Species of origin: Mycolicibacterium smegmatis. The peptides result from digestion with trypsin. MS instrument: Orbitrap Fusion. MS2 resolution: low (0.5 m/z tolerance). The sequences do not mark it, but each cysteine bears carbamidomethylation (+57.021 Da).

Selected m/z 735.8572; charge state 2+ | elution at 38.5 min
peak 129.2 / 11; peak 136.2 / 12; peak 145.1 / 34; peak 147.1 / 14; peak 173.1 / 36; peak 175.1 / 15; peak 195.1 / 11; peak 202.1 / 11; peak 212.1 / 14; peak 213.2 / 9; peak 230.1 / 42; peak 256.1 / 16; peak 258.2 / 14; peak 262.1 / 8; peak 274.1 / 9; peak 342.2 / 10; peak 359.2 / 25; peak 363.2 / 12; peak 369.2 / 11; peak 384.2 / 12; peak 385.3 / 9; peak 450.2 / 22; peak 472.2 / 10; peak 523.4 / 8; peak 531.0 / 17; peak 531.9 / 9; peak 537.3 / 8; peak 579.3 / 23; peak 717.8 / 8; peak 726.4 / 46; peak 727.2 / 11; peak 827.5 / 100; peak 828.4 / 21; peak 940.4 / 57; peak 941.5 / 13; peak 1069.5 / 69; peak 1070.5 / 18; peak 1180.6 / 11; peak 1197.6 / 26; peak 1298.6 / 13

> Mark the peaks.
* 175.1 = y1
* 262.1 = y2
* 363.2 = y3
* 450.2 = y4
* 579.3 = y5
* 726.4 = y6
* 827.5 = y7
* 940.4 = y8
* 1069.5 = y9
* 1197.6 = y10
* 1298.6 = y11
* 173.1 = b2
* 274.1 = b3
* 1180.6 = y10-NH3
* 256.1 = b3-H2O
* 384.2 = b4-H2O
* 145.1 = a2
* 727.2 = y6 13C
* 828.4 = y7 13C
* 941.5 = y8 13C
* 1070.5 = y9 13C

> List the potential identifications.
  TATQEITFESTSR (99%)

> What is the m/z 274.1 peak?
Ion b3 is the peak at m/z 274.1: the first 3 residues (TAT), charge 1+.

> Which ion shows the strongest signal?
Ion: y7. m/z: 827.5. Corresponds to the last 7 residues (TFESTSR), charge 1+.

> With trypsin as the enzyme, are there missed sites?
Missed cleavages: none.